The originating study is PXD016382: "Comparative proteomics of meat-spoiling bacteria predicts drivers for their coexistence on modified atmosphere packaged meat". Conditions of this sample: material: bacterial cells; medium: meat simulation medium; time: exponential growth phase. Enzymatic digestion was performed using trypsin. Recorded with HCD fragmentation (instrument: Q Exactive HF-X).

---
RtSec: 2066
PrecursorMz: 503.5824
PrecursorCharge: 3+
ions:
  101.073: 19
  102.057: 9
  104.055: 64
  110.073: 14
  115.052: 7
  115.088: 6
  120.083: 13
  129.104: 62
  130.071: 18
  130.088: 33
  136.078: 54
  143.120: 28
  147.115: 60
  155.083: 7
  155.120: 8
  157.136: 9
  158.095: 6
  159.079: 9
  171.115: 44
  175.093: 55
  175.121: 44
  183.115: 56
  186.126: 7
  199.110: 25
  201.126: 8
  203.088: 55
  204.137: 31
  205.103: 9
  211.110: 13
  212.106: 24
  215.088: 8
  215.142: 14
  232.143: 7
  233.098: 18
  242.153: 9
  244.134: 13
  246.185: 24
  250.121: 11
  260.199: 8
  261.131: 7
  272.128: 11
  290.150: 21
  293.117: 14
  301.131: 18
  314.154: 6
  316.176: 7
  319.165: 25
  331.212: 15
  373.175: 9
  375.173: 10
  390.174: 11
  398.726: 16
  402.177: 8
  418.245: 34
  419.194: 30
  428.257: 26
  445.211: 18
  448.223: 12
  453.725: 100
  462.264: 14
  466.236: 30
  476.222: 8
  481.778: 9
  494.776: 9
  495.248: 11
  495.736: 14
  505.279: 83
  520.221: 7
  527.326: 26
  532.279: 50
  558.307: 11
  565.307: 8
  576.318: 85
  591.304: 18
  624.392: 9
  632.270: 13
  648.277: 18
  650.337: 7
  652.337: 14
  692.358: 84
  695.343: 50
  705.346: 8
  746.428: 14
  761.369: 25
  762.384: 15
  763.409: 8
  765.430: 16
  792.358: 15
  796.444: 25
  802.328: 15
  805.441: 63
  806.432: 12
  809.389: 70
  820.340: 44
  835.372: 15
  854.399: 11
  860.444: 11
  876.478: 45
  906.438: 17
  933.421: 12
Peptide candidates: {"YHTTEMGLASSGVR": "99%"}
PTMs: none
Precursor mass error: +10.9 ppm
Bonds covered: 10 of 13
Source protein: Inositol monophosphatase (CKN69_11220, A0A7Z8CXJ4)
Neutral mass: 1507.725 Da
Residues the ladder does not order: Y1-H2, T4-E5, G12-V13
Annotation:
Imm-E	102.057
Imm-M	104.055
Imm-H	110.073
Imm-Y	136.078
y1-NH3	158.095
y1	175.121
internal-GLA	242.153
y5-H2O 2+	244.134
b2	301.131
y3	331.212
b3	402.177
y4	418.245
y10-NH3 2+	495.248
y5	505.279
y6-H2O	558.307
y6	576.318
b5	632.270
y8	746.428
b7-H2O	802.328
b7	820.340
y9-NH3	860.444
b8	933.421
Likely also present: TPNYLEDR, 2+, precursor 504.25. Ions: b2 199.110, y2 290.150, y3 419.194, b4 476.222, y4 532.279, y5 695.343, y6 809.389, y7 906.438